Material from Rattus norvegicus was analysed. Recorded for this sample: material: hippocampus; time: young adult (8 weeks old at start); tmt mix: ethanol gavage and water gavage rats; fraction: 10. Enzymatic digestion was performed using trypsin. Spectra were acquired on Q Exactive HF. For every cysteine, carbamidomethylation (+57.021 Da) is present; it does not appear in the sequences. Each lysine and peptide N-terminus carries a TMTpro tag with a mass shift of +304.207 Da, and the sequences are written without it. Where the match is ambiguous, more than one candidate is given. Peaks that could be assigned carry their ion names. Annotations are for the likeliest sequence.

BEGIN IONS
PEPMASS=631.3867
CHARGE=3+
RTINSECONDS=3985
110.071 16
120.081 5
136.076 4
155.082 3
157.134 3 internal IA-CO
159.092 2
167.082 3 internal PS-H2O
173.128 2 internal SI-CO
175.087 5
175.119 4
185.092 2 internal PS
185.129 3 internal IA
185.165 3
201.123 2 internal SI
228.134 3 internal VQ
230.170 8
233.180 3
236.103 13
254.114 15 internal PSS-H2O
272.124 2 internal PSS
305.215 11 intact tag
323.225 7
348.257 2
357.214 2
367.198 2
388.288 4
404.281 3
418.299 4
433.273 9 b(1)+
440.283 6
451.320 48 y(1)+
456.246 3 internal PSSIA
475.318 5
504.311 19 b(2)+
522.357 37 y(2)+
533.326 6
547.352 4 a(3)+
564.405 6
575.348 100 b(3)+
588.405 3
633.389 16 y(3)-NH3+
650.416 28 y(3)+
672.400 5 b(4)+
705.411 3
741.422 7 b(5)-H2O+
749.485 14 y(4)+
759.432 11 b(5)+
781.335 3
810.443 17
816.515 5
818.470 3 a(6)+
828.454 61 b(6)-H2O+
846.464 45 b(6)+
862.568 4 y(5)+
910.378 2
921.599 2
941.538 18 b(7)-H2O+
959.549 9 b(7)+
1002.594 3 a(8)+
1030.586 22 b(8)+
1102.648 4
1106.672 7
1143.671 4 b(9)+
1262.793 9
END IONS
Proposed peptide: QAAPSSIALVQAK
ID confidence: secure
PTMs: only the fixed ones
Formula: C72[13C]14H148N18[15N]4O24
Monoisotopic mass: 1891.1388 Da
Precursor mass error: -0.3 ppm
Matched intensity: 76%
Source protein: receptor protein-tyrosine kinase (Epha4, D3ZZK3)
Observed mass: 1891.138 Da
Peptide ends: one end was not made by the enzyme
Order not fixed by the main ion series: none